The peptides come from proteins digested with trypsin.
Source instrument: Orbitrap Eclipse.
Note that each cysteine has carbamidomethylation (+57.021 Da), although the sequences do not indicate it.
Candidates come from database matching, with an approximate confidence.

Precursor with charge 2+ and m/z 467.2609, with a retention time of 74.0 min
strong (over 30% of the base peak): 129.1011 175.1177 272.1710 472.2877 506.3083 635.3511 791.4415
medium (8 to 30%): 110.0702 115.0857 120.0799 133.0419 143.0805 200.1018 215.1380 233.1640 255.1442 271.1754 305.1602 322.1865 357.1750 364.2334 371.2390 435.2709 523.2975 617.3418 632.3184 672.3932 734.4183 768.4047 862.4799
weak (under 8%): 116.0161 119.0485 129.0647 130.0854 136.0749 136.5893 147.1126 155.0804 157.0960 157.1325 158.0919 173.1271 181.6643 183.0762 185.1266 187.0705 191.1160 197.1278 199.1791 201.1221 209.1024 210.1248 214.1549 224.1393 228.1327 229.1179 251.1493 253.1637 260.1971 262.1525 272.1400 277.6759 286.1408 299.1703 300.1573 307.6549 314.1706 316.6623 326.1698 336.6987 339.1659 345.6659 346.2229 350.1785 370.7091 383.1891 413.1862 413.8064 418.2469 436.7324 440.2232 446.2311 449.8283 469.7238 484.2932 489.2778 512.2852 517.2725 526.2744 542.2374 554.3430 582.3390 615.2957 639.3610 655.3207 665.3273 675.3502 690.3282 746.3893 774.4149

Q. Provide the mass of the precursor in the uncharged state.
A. 932.507 Da, from (m/z − 1.00728) × 2.

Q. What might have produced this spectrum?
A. AAGVEAIFR
How sure: very high, 99%
Runners-up: none

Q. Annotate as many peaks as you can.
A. 115.09 (a2) | 120.08 (imm F) | 129.06 (int. AG) | 129.10 (int. GV-CO) | 143.08 (b2) | 157.10 (int. GV) | 157.13 (int. AI-CO) | 158.09 (y1-NH3) | 175.12 (y1) | 185.13 (int. AI) | 200.10 (b3) | 201.12 (int. VE-CO) | 228.13 (int. AGV) | 229.12 (int. VE) | 271.18 (a4) | 286.14 (int. GVE) | 299.17 (b4) | 300.16 (int. VEA) | 305.16 (y2-NH3) | 314.17 (int. EAI) | 322.19 (y2) | 357.18 (int. AGVE) | 418.25 (y3-NH3) | 435.27 (y3) | 489.28 (y4-NH3) | 506.31 (y4) | 617.34 (y5-H2O) | 635.35 (y5) | 734.42 (y6) | 774.41 (y7-NH3) | 791.44 (y7) | 862.48 (y8)
Apparently also in the isolation window: LLHAFGECTVPR (3+, m/z 467.24): 272.17 (y2) | 364.23 (b3) | 371.24 (y3) | 472.29 (y4) | 582.34 (b5) | 632.32 (y5) | 639.36 (b6) | 768.40 (b7)